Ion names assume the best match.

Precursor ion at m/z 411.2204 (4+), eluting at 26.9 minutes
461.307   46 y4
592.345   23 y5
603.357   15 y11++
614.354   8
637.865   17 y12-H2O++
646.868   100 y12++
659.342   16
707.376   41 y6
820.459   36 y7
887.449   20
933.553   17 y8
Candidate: YGESGSKLIDMSVKK
Estimated confidence: confident
Other possibilities: none in contention
Calculated mass: 1640.8444 Da; Precursor error: +4.9 ppm; Source protein: ATP synthase subunit delta, chloroplastic (ATPD, Q9SSS9); Residues: 202-216; Species: Arabidopsis thaliana; Order taken from the database: Y1-E3, G5-K7, S12-K15

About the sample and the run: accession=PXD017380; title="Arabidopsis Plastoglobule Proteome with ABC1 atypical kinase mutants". The sample was taken from Arabidopsis thaliana. Sample details: strain: Col-0; time: 2.5 weeks growth; medium: soil, 16 hour photoperiod. Peptides were generated by digestion with trypsin. For these measurements the instrument was Q Exactive.